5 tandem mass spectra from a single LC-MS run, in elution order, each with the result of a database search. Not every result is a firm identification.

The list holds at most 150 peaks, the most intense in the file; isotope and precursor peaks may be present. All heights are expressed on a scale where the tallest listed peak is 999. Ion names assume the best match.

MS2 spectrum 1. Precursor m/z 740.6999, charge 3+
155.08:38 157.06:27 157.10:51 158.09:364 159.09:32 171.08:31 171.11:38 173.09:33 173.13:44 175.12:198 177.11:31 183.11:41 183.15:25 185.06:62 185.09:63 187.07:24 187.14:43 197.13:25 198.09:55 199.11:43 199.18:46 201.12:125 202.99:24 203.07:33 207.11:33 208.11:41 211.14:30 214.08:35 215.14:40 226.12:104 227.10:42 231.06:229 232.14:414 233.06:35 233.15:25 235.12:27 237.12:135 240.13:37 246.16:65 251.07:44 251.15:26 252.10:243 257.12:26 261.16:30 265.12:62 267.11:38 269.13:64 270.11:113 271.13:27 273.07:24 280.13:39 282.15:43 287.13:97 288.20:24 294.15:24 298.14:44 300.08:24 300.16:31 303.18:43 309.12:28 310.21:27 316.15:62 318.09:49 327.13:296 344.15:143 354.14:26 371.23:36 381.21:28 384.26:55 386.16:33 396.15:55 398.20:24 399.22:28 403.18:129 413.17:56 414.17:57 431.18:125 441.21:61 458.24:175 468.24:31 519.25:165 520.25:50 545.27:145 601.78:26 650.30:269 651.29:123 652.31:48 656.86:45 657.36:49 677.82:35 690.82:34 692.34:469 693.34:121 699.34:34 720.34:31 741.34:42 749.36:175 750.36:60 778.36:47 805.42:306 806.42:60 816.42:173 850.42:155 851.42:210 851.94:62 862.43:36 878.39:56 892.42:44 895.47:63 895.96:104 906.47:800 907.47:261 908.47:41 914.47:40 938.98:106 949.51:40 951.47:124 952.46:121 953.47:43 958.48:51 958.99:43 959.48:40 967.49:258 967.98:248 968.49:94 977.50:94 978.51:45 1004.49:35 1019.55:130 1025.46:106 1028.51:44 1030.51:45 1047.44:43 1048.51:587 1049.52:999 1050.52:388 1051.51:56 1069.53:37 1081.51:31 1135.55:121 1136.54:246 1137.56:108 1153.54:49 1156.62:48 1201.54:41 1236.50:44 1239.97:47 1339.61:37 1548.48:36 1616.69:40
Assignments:
175.12,y1 +R
232.14,y2 +G
458.24,y4 +PE
545.27,y5 +S
692.34,y6 +F
805.42,y7 +I
906.47,y8 +T
1019.55,y9 +I
1156.62,y10 +H
656.86,y11++ +R
816.42,y14++ +GFD
851.94,y15++ +A
895.47,y16++ +S
938.98,y17++ +S
967.49,y18++ +G
1201.54,b11
158.09,y1-NH3
441.21,y4-NH3
958.48,y18-H2O++
414.17,b4-NH3
699.34,b13-H2O++
233.15,y2 isotope
657.36,y11++ isotope
693.34,y6 isotope
806.42,y7 isotope
958.99,y18-H2O++ isotope
967.98,y18++ isotope
968.49,y18++ 2nd isotope
ID: [Carbamyl]-SRGSSAGFDRHITIFSPEGR (0.90)
Matched intensity: 32%

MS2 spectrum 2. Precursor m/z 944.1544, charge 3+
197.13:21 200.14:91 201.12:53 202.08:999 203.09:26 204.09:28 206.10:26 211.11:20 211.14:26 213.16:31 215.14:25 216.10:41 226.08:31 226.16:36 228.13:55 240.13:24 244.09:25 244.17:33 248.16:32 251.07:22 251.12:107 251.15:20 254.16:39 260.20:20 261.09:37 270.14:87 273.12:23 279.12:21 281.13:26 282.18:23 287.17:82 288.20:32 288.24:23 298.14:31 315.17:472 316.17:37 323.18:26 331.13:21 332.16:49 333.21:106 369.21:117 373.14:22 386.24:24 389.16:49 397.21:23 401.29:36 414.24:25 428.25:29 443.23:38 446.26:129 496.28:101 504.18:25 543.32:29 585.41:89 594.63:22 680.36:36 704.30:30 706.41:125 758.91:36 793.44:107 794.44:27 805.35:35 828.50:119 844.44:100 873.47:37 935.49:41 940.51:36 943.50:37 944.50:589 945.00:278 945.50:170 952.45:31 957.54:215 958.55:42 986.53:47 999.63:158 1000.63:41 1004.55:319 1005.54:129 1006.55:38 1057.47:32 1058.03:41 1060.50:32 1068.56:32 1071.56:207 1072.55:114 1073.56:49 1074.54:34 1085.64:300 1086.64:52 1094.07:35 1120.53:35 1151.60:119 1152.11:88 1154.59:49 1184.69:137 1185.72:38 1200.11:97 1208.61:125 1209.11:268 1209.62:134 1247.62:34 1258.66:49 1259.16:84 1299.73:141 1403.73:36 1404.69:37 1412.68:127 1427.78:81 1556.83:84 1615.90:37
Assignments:
333.21,y3 +SVK
496.28,y4 +Y
706.41,y6 +PL
793.44,y7 +S
1004.55,y9 +PN
1403.73,y12 +QRD
758.91,y13++ +L
1615.90,y14 +V
986.53,y17++ +QVE
1094.07,y19++ +TN
1208.61,y21++ +DN
202.08,b2 +SN
315.17,b3 +L
414.24,b4 +V
240.13,y4-NH3++
1258.66,y11-NH3
1200.11,y21-NH3++
298.14,b3-NH3
397.21,b4-NH3
287.17,a3
203.09,b2 isotope
316.17,b3 isotope
794.44,y7 isotope
1209.11,y21++ isotope
1209.62,y21++ 2nd isotope
ID: SNLVDNTNQVEVLQRDPNSPLYSVK isolated at M+1 (0.75) or SNLVDN[Deamidated]TNQVEVLQRDPNSPLYSVK (0.10) or another sequence or form (0.15)

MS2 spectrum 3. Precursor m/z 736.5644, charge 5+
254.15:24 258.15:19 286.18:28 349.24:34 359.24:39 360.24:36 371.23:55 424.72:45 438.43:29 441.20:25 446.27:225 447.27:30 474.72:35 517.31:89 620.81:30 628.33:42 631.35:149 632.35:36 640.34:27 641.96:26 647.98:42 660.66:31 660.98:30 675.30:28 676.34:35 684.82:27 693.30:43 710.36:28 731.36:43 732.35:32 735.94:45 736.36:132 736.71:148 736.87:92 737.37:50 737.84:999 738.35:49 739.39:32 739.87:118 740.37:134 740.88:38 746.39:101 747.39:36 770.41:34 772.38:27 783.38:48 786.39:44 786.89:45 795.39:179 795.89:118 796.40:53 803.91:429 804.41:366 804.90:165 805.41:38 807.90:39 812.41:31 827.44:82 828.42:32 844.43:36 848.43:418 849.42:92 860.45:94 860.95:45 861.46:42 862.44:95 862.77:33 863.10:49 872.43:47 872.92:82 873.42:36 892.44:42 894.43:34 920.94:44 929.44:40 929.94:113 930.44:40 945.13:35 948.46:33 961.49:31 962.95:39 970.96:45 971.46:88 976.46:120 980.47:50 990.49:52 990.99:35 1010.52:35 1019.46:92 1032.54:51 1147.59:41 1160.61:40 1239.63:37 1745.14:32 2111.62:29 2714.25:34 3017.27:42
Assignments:
359.24,y3 +LAR
446.27,y4 +S
517.31,y5 +A
631.35,y6 +N
746.39,y7 +D
739.87,y13++
803.91,y14++ +Q
860.45,y15++ +L
258.15,b2 +EK
371.23,b3 +L
628.33,b5 +QE
772.38,b12++
807.90,b13++ +A
872.43,b14++ +E
929.44,b15++ +N
945.13,b23+++
827.44,y8-H2O
828.42,y8-NH3
731.36,y13-NH3++
795.39,y14-NH3++
920.94,b15-NH3++
970.96,b16-H2O++
971.46,b16-NH3++
740.37,y13++ isotope
747.39,y7 isotope
795.89,y14-NH3++ isotope
796.40,y14-NH3++ 2nd isotope
804.41,y14++ isotope
860.95,y15++ isotope
861.46,y15++ 2nd isotope
929.94,b15++ isotope
930.44,b15++ 2nd isotope
ID: EKLQEEMLQREEAENTLQSFRQDVDNASLAR isolated at M+1 (0.80) or EKLQEEMLQREEAEN[Deamidated]TLQSFRQDVDNASLAR (0.10)
Either deamidation, or the instrument picked a heavier isotope.

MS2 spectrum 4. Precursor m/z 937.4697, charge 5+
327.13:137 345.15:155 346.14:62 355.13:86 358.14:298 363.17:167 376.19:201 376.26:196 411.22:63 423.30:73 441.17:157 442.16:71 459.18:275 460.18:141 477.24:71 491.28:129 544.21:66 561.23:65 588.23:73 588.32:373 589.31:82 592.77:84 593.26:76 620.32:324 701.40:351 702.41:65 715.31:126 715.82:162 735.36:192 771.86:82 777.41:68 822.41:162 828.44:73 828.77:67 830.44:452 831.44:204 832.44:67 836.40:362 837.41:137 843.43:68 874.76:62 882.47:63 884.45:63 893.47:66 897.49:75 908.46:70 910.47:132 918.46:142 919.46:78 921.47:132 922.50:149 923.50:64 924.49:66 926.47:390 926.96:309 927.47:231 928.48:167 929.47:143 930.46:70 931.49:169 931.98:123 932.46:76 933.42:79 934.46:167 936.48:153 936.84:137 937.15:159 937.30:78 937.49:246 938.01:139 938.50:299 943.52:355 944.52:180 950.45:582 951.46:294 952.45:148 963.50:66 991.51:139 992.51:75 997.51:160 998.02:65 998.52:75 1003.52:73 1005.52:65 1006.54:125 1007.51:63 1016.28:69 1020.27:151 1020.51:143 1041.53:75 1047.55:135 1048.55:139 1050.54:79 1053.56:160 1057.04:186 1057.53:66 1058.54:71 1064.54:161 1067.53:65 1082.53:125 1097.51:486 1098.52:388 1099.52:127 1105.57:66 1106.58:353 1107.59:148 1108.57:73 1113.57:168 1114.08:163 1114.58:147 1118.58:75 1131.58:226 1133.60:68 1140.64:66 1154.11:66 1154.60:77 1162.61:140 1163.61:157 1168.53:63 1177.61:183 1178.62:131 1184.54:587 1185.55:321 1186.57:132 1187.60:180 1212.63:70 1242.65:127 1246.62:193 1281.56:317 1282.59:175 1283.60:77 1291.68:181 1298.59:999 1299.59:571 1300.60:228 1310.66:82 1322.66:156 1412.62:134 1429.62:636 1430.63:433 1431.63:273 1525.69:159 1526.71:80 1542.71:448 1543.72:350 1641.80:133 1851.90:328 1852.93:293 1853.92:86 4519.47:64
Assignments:
376.26,y3 +TKK
491.28,y4 +D
620.32,y5 +E
735.36,y6 +D
836.40,y7 +T
950.45,y8 +N
1097.51,y9 +F
1184.54,y10 +S
592.77,y10++
1298.59,y11 +N
1429.62,y12 +M
715.31,y12++
1542.71,y13 +L
771.86,y13++
1641.80,y14 +V
1851.90,y16 +PL
926.47,y16++
358.14,b3 +NEN
459.18,b4 +T
1047.55,b27+++
933.42,y8-NH3
1281.56,y11-NH3
1412.62,y12-NH3
1525.69,y13-NH3
441.17,b4-H2O
442.16,b4-NH3
588.23,b5-H2O
345.15,int NTF-H2O
363.17,int NTF
376.19,int FLD
423.30,int PLVL
477.24,int TFLD
460.18,b4 isotope
951.46,y8 isotope
1098.52,y9 isotope
1099.52,y9 2nd isotope
1185.55,y10 isotope
1299.59,y11 isotope
1300.60,y11 2nd isotope
1430.63,y12 isotope
1431.63,y12 2nd isotope
1526.71,y13-NH3 isotope
1543.72,y13 isotope
ID: NENTFLDLTVQQIEHLNKTYNTDVPLVLMNSFNTDEDTKK isolated at M+1 (0.85) or another sequence or form (0.15)
Matched intensity: 45%

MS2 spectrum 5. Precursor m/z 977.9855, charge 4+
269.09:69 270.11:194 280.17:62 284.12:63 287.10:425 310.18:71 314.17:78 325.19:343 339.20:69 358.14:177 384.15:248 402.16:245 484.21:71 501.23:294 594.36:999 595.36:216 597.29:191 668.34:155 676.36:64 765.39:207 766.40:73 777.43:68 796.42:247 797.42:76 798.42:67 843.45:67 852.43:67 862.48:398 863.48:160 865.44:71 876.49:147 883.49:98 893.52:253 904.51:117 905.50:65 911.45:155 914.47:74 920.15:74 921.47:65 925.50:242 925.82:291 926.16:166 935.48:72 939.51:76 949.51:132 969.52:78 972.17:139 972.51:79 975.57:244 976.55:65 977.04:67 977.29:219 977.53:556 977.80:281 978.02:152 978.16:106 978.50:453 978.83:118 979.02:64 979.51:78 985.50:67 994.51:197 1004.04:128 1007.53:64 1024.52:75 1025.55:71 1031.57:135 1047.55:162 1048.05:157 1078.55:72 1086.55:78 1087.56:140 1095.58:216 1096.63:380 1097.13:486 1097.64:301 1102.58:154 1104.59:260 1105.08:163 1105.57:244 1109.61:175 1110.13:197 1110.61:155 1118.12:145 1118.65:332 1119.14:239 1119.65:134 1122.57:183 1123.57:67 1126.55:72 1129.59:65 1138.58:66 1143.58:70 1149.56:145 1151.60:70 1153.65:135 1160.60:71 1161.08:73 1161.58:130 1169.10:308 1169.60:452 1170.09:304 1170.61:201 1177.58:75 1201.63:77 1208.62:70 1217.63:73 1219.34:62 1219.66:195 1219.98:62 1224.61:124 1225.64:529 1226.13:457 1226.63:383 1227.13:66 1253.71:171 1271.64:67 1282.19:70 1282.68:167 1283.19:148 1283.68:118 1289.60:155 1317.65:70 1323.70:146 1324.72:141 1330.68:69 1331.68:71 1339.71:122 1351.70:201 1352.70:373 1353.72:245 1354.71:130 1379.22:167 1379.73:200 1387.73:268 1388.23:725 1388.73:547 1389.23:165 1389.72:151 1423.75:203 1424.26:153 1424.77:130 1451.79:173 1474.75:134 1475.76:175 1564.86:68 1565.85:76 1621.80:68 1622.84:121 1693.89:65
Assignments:
597.29,y5
668.34,y6 +A
796.42,y7 +K
911.45,y8 +D
1024.52,y9 +I
1095.58,y10 +A
1224.61,y11 +E
1352.70,y12 +K
1451.79,y13 +V
1564.86,y14 +L
1693.89,y15 +E
939.51,y17++ +AL
1004.04,y18++ +E
1047.55,y19++ +S
1104.59,y20++ +N
1169.10,y21++ +E
1225.64,y22++ +L
1282.19,y23++ +I
1387.73,y25++ +PN
925.50,y25+++
402.16,b4
501.23,b5 +V
1078.55,y10-NH3
1160.60,y21-NH3++
1330.68,y24-NH3++
1379.22,y25-NH3++
270.11,b3-H2O
384.15,b4-H2O
484.21,b5-NH3
314.17,int EAL
325.19,int PNI
797.42,y7 isotope
798.42,y7 2nd isotope
1048.05,y19++ isotope
1169.60,y21++ isotope
1170.09,y21++ 2nd isotope
1226.13,y22++ isotope
1226.63,y22++ 2nd isotope
1227.13,y22++ 3rd isotope
1282.68,y23++ isotope
1283.19,y23++ 2nd isotope
1283.68,y23++ 3rd isotope
1353.72,y12 isotope
1354.71,y12 2nd isotope
1379.73,y25-NH3++ isotope
1388.23,y25++ isotope
1388.73,y25++ 2nd isotope
1389.23,y25++ 3rd isotope
1565.85,y14 isotope
ID: DATNVGDEGGFAPNILENSEALELVKEAIDKAGYTEK isolated at M+1 (0.65) or DATNVGDEGGFAPN[Deamidated]ILENSEALELVKEAIDKAGYTEK (0.25)
Either deamidation, or the instrument picked a heavier isotope.

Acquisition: The sample material stems from Homo sapiens. Sample conditions: material: colon mucosa biopsy; clinical group: rheumatoid arthritis, gastrointestinal healthy; method: label-free LC-MS/MS, Q Exactive Plus, positive DDA. The sample was digested using trypsin. Fragmentation | HCD.